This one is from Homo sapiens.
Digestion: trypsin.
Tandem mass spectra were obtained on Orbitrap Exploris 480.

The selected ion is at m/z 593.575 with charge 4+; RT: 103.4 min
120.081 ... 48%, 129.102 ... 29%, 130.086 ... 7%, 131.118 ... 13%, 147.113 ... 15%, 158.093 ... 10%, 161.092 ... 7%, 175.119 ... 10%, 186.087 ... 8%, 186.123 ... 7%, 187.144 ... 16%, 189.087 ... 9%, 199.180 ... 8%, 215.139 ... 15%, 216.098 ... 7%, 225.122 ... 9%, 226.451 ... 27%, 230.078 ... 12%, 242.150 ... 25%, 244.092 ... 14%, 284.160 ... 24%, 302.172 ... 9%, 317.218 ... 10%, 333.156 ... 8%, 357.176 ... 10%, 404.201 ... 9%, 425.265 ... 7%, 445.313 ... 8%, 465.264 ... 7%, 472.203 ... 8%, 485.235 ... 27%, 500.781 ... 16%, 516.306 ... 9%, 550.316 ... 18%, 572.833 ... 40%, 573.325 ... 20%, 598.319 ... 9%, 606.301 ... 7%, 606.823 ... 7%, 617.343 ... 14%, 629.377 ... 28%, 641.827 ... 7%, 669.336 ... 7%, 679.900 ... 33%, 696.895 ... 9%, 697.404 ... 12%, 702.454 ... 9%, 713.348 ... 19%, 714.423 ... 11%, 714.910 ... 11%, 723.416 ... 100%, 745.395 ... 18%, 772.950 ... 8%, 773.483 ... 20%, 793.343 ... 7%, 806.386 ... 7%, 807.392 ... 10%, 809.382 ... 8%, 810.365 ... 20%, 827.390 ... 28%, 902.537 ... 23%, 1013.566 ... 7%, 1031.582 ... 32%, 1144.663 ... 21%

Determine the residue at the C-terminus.
Lysine (K).

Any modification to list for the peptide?
Nope.

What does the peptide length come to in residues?
21 residues in total.

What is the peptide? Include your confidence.
LQNELDNVSTLLEEAEKKGIK
Confidence in the match: 99%

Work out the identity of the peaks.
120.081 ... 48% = none, 129.102 ... 29% = y1-H2O, 130.086 ... 7% = y1-NH3, 131.118 ... 13% = none, 147.113 ... 15% = y1, 158.093 ... 10% = none, 161.092 ... 7% = int(ST-CO), 175.119 ... 10% = none, 186.087 ... 8% = none, 186.123 ... 7% = int(KG), 187.144 ... 16% = int(TL-CO), 189.087 ... 9% = int(ST), 199.180 ... 8% = none, 215.139 ... 15% = int(TL), 216.098 ... 7% = int(NE-CO), 225.122 ... 9% = b2-NH3, 226.451 ... 27% = none, 230.078 ... 12% = int(DN), 242.150 ... 25% = b2, 244.092 ... 14% = int(NE), 284.160 ... 24% = int(STL-H2O), 302.172 ... 9% = int(STL), 317.218 ... 10% = y3, 333.156 ... 8% = none, 357.176 ... 10% = int(NEL), 404.201 ... 9% = none, 425.265 ... 7% = none, 445.313 ... 8% = y4, 465.264 ... 7% = none, 472.203 ... 8% = int(NELD), 485.235 ... 27% = b4, 500.781 ... 16% = none, 516.306 ... 9% = none, 550.316 ... 18% = none, 572.833 ... 40% = y10^2, 573.325 ... 20% = none, 598.319 ... 9% = b5, 606.301 ... 7% = none, 606.823 ... 7% = none, 617.343 ... 14% = none, 629.377 ... 28% = y11^2, 641.827 ... 7% = none, 669.336 ... 7% = none, 679.900 ... 33% = y12^2, 696.895 ... 9% = none, 697.404 ... 12% = none, 702.454 ... 9% = y6, 713.348 ... 19% = b6, 714.423 ... 11% = none, 714.910 ... 11% = y13-NH3^2, 723.416 ... 100% = y13^2, 745.395 ... 18% = none, 772.950 ... 8% = y14^2, 773.483 ... 20% = y7, 793.343 ... 7% = none, 806.386 ... 7% = none, 807.392 ... 10% = none, 809.382 ... 8% = b7-H2O, 810.365 ... 20% = b7-NH3, 827.390 ... 28% = b7, 902.537 ... 23% = y8, 1013.566 ... 7% = y9-H2O, 1031.582 ... 32% = y9, 1144.663 ... 21% = y10

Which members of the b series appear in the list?
b2, b4, b5, b6 and b7.

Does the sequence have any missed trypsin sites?
2 (after K17 and K18).

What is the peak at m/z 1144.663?
m/z 1144.663 = y10; the last 10 residues (LEEAEKKGIK), charge 1+.